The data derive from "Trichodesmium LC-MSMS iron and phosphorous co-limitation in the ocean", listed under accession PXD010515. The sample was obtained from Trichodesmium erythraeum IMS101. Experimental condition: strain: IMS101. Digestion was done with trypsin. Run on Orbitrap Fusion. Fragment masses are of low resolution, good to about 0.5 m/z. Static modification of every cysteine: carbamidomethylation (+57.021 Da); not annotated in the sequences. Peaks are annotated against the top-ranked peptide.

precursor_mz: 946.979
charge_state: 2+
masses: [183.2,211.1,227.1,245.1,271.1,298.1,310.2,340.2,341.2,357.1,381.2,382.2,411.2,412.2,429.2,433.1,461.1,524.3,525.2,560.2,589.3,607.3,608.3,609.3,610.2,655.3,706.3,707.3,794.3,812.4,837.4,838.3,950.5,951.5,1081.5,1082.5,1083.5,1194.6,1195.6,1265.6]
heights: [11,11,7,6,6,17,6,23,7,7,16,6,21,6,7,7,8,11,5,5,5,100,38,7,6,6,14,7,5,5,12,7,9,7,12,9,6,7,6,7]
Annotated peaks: 310.2 is y2 +YK | 381.2 is y3 +A | 607.3 is y5 +PE | 706.3 is y6 +V | 837.4 is y7 +M | 950.5 is y8 +I | 1081.5 is y9 +M | 1194.6 is y10 +L | 1265.6 is y11 +A | 812.4 is b9 | 589.3 is y5-H2O | 271.1 is b4-H2O | 794.3 is b9-H2O | 608.3 is y5 isotope | 707.3 is y6 isotope | 838.3 is y7 isotope | 1082.5 is y9 isotope | 1195.6 is y10 isotope
Top candidate: SGGSPLEALMIMVPEAYK (very strong, 99%)
Formula: C84H137N19O26S2 | Explained intensity: 58% | Backbone bonds with an ion: 9 of 17 | Protein match: glutamate synthase (ferredoxin) (Tery_0466, Q119A1) | Protein positions: 310-327 | Precursor neutral mass: 1891.943 Da | Order taken from the database: S1-E7, P14-E15, Y17-K18